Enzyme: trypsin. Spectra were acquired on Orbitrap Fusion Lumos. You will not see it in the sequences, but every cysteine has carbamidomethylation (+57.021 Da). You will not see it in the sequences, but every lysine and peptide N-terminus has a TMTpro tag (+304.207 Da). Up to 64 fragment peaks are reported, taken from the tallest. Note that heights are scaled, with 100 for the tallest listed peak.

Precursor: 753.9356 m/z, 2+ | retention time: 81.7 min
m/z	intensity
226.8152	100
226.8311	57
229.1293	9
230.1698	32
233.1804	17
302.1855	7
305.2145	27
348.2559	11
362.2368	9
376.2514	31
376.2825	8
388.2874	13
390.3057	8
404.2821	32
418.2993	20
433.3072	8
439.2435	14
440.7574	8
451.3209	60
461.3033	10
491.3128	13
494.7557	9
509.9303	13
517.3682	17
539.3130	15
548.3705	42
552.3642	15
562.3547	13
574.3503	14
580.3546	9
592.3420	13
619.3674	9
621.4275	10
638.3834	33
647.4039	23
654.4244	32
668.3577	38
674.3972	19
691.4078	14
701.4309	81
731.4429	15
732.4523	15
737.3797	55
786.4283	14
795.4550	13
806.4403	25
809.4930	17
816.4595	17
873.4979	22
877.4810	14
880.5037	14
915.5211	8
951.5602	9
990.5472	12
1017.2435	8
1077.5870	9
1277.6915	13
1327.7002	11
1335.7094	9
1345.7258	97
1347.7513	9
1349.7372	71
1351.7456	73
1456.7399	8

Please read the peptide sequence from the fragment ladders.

Taking the precursor at m/z 753.9356 with its charge of 2+, we get a neutral mass of 1505.857 Da.

y ions, from the C-terminus, starting at water plus a proton (19.018):
y? 701.4309: +682.4131 = an open gap
y? 816.4595: +115.0286 = maybe D
y? 915.5211: +99.0616 = V
Mass difference, last y ion to MH+: 591.34 = tentatively M + R, or T + W, after taking off the terminal +304.21, order unknown

b ions in order from the N-terminus, measured from a proton (1.007):
b1 362.2368: +361.2295 = G with the terminal +304.21
b2 461.3033: +99.0665 = V
b3 592.3420: +131.0387 = M
b4 691.4078: +99.0658 = V
b5 806.4403: +115.0325 = maybe D
b6 877.4810: +71.0407 = A
b7 990.5472: +113.0662 = L/I
b8 1077.5870: +87.0398 = S
What is left from the last b ion to MH+ less water: 411.27 = an open gap

From these steps alone: GVMV(115.0325 Da)ALS(411.27 Da). L stands for leucine or isoleucine, which have the same mass.

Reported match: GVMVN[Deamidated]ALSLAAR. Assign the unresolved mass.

- N[Deamidated]: calculated 115.027, observed 115.0325
- LAAR: calculated 411.259, observed 411.27
Peptide mass: 1505.856 Da (calculated).

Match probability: 0.99
Annotation: 229.1293: y2-NH3 | 305.2145: intact tag | 362.2368: b1 | 433.3072: a2 | 461.3033: b2 | 592.3420: b3 | 691.4078: b4 | 701.4309: y7 | 806.4403: b5 | 816.4595: y8 | 877.4810: b6 | 915.5211: y9 | 990.5472: b7 | 1077.5870: b8